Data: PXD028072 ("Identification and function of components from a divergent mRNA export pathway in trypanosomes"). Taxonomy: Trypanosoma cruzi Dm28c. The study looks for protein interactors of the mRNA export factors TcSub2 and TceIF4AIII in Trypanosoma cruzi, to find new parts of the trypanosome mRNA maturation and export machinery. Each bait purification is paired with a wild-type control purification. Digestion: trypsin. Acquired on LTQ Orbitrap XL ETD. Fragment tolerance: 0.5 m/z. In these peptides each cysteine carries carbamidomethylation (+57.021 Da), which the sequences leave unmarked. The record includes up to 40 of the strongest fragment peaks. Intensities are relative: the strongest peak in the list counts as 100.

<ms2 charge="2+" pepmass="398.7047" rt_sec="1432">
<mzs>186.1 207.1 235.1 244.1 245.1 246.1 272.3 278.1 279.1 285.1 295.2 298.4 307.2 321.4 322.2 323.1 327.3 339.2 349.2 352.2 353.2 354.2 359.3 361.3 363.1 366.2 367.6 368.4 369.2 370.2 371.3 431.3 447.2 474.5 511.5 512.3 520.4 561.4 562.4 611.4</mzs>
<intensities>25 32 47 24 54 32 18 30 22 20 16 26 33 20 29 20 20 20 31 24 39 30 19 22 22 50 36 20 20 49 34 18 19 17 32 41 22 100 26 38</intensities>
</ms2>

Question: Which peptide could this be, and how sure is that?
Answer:
- ANVYAMK [very high]

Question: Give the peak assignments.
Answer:
- y_2, 278.1
- y_3, 349.2
- y_4, 512.3
- y_5, 611.4
- b_2, 186.1
- b_3, 285.1
- b_4-NH3, 431.3

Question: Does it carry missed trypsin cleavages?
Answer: Missed cleavages: none.

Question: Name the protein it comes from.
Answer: Purine nucleoside phosphorylase (ECC02_006144, A0A7J6Y2D3), residues 204 to 210; the same sequence is also encoded elsewhere (other genes: 3).

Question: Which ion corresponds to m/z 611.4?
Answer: m/z 611.4 is due to y_5, that is, the last 5 residues (VYAMK), charge 1+.